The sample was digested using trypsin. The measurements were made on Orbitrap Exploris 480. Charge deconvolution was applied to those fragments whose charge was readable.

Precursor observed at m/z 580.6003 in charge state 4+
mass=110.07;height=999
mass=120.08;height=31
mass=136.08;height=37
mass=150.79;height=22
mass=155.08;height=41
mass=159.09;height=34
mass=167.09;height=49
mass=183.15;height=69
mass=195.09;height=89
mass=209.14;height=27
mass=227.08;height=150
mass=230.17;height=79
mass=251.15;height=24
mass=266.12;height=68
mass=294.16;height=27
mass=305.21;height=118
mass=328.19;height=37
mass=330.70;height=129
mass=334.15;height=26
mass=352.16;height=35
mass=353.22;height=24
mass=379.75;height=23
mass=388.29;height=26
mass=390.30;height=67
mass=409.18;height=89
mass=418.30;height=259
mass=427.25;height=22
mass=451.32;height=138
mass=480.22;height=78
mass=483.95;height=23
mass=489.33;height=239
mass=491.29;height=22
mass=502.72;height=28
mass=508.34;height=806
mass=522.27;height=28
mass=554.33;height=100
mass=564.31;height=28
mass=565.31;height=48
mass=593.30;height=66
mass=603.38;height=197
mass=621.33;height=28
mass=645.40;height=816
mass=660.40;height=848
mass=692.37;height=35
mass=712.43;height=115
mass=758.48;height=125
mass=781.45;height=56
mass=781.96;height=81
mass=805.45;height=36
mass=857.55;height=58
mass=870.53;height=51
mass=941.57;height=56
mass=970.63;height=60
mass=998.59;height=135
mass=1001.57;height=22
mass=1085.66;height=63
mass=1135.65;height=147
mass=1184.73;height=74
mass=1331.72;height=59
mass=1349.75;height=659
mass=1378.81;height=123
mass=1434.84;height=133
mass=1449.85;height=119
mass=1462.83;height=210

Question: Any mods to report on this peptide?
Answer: Yes, specifically a TMTpro tag on the N-terminus and a TMTpro tag on K17.

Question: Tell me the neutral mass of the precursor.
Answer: With 1.00728 as the proton mass, (m/z − 1.00728) × 4 = 2318.372 Da.

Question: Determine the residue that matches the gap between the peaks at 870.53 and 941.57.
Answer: Measured gap 71.04 versus residue mass 71.04: a match to alanine (A).

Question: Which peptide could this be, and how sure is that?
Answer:
* (tmtpro)-IANGPLADHVGIVLHGK(tmtpro): 0.99

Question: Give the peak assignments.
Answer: 110.07 is imm. H, 660.40 is b4, 645.40 is y3, 508.34 is y2, 1349.75 is b11, 418.30 is b1, 489.33 is b2, 1462.83 is b12, 603.38 is b3, 451.32 is y1, 1434.84 is a12, 758.48 is y4, 1378.81 is y10, 1449.85 is y11, 305.21 is whole tag, 195.09 is internal HG, 409.18 is internal DHVG, 781.96 is y12++, 390.30 is a1, 970.63 is y6, 1331.72 is b11-H2O, 857.55 is y5, 941.57 is b7, 781.45 is b13++, 870.53 is b6, 167.09 is internal HG-CO, 155.08 is internal GP, 352.16 is internal DHV, 294.16 is internal HVG, 251.15 is internal LH, 483.95 is y11+++, 379.75 is y4++

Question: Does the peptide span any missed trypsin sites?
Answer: No.